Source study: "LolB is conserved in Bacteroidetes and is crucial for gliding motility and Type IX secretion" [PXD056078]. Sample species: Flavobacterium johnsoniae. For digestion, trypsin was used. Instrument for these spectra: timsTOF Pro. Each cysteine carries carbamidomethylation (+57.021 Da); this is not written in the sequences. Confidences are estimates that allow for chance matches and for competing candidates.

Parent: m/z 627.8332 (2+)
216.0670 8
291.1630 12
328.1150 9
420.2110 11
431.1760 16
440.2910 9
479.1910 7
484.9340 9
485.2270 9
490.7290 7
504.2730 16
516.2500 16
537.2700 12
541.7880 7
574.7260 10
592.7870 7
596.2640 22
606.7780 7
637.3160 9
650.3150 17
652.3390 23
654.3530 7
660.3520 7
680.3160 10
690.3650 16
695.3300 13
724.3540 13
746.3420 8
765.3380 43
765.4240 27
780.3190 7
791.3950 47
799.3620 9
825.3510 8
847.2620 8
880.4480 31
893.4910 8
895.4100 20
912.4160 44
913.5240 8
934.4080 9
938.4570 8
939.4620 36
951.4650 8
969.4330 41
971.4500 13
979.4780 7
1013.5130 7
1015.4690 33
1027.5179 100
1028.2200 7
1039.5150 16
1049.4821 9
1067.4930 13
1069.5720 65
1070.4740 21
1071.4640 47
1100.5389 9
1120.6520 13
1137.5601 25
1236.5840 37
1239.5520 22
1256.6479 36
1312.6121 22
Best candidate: VQFDLYNVTR (almost certain)
Mods: none
Intensity explained: 18%
Backbone bonds with an ion: 5 of 9
Peak labels:
mz,ion
652.3390,y5
765.4240,y6
880.4480,y7
979.4780,b8
1027.5179,y8
1137.5601,y9-H2O